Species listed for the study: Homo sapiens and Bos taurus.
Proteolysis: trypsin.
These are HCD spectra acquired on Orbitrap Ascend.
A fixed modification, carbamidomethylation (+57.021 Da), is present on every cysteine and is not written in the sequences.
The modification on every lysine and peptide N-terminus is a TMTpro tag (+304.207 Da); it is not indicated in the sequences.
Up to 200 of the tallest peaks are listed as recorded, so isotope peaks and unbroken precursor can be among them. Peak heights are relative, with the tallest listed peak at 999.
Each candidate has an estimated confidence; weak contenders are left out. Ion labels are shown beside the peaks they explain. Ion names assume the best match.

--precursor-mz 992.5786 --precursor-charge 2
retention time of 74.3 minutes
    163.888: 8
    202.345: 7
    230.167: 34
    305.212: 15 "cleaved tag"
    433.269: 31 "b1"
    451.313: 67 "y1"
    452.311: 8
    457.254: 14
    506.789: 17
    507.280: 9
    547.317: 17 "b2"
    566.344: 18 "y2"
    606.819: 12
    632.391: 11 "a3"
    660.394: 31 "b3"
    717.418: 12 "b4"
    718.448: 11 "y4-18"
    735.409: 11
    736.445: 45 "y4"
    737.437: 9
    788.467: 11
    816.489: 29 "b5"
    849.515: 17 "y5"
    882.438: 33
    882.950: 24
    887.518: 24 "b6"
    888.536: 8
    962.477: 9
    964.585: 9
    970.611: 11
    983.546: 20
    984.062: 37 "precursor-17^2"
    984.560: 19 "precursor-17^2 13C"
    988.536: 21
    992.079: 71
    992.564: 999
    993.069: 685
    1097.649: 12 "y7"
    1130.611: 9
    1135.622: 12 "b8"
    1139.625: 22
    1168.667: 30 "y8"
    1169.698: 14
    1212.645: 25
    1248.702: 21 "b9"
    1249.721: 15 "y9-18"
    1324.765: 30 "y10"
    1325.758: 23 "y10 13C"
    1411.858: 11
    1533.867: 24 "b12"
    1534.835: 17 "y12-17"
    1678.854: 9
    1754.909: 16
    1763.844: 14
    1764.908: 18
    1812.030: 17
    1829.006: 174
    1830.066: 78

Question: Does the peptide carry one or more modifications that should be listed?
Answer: The answer is no.

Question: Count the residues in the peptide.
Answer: Length: 13 residues.

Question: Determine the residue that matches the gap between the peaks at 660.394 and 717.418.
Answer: Here the gap is 57.024, a match for glycine (G) with its residue mass of 57.021.

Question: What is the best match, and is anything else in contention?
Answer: QNIGVATFIGLDK (confidence 0.99)

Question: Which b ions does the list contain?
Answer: b1, b2, b3, b4, b5, b6, b8, b9 and b12.

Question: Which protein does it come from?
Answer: Structural maintenance of chromosomes protein 4 (SMC4, Q9NTJ3, Homo sapiens), residues 661 to 673 (shared; other genes: 2).

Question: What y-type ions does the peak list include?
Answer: y1, y2, y4, y5, y7, y8 and y10.

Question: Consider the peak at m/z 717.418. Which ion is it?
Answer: The peak at m/z 717.418 belongs to b4, i.e. the first 4 residues (QNIG), charge 1+.